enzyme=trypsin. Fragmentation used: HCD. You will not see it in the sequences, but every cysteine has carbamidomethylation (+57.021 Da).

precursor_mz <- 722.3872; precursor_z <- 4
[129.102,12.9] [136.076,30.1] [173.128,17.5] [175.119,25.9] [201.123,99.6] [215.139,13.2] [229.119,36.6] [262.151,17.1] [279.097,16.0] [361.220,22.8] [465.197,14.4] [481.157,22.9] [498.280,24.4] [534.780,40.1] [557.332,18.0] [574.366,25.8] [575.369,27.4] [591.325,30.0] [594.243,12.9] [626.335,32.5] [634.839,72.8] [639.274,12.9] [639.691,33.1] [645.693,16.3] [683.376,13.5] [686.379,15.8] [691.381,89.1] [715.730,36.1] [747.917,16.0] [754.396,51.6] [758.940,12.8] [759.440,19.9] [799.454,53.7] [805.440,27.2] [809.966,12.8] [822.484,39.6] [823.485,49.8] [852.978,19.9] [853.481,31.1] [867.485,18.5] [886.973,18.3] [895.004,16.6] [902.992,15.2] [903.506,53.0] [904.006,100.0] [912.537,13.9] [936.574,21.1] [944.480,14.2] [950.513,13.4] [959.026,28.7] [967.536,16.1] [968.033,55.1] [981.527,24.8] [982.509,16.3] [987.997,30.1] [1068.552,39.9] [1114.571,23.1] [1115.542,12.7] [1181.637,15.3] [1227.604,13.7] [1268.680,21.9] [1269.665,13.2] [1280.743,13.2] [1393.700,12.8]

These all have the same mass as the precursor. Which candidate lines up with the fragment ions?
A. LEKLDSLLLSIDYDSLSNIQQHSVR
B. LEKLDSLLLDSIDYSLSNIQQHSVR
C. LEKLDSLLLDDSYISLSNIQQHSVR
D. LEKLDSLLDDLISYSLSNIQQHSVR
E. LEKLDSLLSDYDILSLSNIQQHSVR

Option E. How many b and y ions match? 17 for A, 17 for B, 18 for C, 17 for D and 22 for E.

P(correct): 0.99
Fragment matches:
136.076  immonium Y
173.128  internal SL-CO
175.119  y1
201.123  internal SL
215.139  a2
229.119  internal LD
279.097  internal DY
361.220  y3
481.157  internal SDYD
498.280  y4
534.780  y9²⁺
591.325  y10²⁺
626.335  y5
634.839  y11²⁺
686.379  b6
691.381  y12²⁺
747.917  y13²⁺
754.396  y6
799.454  b7
805.440  y14²⁺
867.485  y7
886.973  y15²⁺
912.537  b8
944.480  y16²⁺
981.527  y8
987.997  y17²⁺
1068.552  y9
1181.637  y10
1268.680  y11